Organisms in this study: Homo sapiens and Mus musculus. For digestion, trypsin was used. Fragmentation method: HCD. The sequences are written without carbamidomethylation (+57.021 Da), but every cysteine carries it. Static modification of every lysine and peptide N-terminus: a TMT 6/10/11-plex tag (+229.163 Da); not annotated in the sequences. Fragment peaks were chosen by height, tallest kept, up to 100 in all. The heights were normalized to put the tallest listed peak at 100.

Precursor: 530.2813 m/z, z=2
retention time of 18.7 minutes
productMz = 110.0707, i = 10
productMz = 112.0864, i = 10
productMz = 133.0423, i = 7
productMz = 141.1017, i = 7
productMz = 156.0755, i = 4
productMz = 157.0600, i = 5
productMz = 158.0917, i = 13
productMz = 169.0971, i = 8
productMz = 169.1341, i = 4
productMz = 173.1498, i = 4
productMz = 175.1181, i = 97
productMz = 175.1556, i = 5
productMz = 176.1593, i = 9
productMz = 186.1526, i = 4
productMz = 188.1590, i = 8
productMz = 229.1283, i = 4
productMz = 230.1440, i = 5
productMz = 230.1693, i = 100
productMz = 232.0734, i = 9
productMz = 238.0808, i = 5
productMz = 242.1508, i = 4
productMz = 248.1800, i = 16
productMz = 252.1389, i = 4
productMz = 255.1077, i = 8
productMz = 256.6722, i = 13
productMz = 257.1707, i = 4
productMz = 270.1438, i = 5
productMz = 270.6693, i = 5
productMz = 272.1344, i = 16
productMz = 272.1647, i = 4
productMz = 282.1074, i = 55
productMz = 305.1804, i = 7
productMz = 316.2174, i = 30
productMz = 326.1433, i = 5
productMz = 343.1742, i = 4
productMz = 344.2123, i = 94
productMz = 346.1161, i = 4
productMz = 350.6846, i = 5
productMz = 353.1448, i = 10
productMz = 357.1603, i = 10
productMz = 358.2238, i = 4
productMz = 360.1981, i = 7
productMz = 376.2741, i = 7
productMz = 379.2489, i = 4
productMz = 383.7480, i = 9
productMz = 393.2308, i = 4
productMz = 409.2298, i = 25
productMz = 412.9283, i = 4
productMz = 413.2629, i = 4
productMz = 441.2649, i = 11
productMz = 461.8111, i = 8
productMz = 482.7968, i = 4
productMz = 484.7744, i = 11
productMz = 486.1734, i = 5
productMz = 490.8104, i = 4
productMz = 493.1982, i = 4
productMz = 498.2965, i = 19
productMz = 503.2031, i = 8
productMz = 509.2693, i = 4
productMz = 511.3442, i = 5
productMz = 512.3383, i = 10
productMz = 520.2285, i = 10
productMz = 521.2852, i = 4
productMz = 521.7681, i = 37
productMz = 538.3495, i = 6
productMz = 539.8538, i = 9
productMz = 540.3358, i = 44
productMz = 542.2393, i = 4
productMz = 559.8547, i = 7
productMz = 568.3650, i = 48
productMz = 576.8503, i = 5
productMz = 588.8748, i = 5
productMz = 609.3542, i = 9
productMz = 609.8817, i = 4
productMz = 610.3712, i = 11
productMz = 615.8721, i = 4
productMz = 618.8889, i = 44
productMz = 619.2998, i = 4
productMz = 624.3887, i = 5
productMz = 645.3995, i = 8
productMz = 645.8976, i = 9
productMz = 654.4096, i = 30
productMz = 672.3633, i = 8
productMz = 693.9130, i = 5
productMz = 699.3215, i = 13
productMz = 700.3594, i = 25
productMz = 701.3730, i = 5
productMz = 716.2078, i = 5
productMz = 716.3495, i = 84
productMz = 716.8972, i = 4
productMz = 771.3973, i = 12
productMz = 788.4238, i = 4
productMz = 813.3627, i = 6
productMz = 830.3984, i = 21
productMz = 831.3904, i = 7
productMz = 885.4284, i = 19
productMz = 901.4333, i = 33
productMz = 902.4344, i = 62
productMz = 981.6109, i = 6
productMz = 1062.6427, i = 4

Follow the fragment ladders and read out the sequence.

The precursor has m/z 530.2813 and charge 2+, which gives a neutral mass of 1058.548 Da.

Beginning at water plus a proton (19.018), read the y ions from the C-terminus:
y1 175.1181: +156.1003 = R
y3 360.1981: +185.0800 = a gap that may be A + N, or G + Q (this step gives no order)
y4 520.2285: +160.0304 = C(+57.02)
y5 619.2998: +99.0713 = V
y6 716.3495: +97.0497 = P
Mass difference, last y ion to MH+: 343.21 = N with the terminal +229.16

b series, N-terminal residue first, counted from a proton (1.007):
b1 344.2123: +343.2050 = N with the terminal +229.16
b2 441.2649: +97.0526 = P
b3 540.3358: +99.0709 = V
b4 700.3594: +160.0236 = C(+57.02)
b5 771.3973: +71.0379 = A
Subtract the last b ion from the whole peptide (MH+, less water): 270.15 = a gap that may be N + R (this step gives no order)

Given the precursor mass, the b ion at 771.3973 and the y ion at 175.1181 break bonds that are 114.05 apart: N

The peptide matched here is NPVCANR; its mass is calculated as 1058.549 Da.

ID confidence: high
Peaks accounted for: 175.1181: y1 | 360.1981: y3 | 520.2285: y4 | 619.2998: y5 | 716.3495: y6 | 344.2123: b1 | 441.2649: b2 | 540.3358: b3 | 700.3594: b4 | 771.3973: b5 | 158.0917: y1-NH3 | 272.1344: y2-NH3 | 343.1742: y3-NH3 | 503.2031: y4-NH3 | 699.3215: y6-NH3 | 316.2174: a1 | 413.2629: a2 | 512.3383: a3 | 521.7681: precursor-NH3 2+ | 346.1161: internal-CAN | 357.1603: internal-PVC | 542.2393: internal-PVCAN | 112.0864: imm R-NH3 | 133.0423: imm C(cam) | 230.1693: intact tag